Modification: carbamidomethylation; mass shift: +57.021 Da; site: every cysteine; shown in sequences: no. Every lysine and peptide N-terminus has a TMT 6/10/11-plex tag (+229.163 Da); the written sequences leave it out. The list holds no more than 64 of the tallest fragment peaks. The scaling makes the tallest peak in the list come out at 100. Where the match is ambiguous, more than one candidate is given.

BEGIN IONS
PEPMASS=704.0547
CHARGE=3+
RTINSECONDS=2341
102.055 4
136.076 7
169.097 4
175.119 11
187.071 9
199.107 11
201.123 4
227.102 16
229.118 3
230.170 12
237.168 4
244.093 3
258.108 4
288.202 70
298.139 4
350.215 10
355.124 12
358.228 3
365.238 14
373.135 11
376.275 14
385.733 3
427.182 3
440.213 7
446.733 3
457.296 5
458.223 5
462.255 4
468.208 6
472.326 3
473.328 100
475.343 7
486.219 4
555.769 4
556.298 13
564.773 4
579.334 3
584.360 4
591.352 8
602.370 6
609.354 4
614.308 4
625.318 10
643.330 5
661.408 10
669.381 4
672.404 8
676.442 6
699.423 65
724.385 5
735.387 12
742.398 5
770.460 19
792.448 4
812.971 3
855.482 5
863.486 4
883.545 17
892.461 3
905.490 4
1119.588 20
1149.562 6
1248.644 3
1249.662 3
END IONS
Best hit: EGADIYYSVIAPEPK
Certainty: probable
Modifications: only the fixed ones | Elemental formula: C92[13C]8H154N18[15N]2O29 | Calculated mass: 2109.1400 Da | Precursor mass error: +1.1 ppm | Intensity explained: 42% | From protein: (Fe-S)-binding protein (DQK91_09065, A0A6P1ZGE9) | Location: 201-215 | Neutral mass: 2109.142 Da
Fragment matches:
y(1): 376.275
y(2): 473.328
y(2)^2: 237.168
y(3): 602.370
y(4): 699.423
y(4)^2: 350.215
y(5): 770.460
y(5)^2: 385.733
y(6): 883.545
y(3)-H2O: 584.360
int. GAD: 244.093
int. APE: 298.139
immonium E: 102.055
immonium Y: 136.076
tag ion: 230.170

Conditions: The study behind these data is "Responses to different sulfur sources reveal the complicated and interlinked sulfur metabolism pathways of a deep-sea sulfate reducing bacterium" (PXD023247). This one is from Oceanidesulfovibrio marinus. Experimental condition: run type: fraction series; strain: CS1; material: cells. Proteolysis was carried out with trypsin. MS instrument: Q Exactive Plus | fragmentation: HCD.